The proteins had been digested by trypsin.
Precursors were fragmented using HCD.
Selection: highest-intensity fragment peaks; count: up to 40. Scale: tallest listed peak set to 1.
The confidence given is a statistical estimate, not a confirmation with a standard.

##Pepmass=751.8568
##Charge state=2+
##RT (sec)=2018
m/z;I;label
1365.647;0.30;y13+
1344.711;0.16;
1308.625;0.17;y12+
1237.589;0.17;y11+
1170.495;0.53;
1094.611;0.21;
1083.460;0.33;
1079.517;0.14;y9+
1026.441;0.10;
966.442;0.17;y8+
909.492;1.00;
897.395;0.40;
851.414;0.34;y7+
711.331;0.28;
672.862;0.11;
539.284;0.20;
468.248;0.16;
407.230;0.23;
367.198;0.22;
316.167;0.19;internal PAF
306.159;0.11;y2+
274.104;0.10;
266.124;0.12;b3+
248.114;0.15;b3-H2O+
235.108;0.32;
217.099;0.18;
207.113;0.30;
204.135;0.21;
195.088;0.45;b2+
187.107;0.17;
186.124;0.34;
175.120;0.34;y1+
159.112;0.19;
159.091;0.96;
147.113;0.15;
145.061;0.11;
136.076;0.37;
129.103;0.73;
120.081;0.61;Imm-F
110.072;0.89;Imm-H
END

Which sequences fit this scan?
HGASALDTPAFEMR
Reliability: confident
Probably co-isolated: FSVSGEGEGDATYGK (2+), giving y1+ 147.11, y2+ 204.14, b2+ 235.11, y3+ 367.20, y4+ 468.25, y5+ 539.28, y7+ 711.33, y9+ 897.40, y10+ 1026.44, y11+ 1083.46, y12+ 1170.50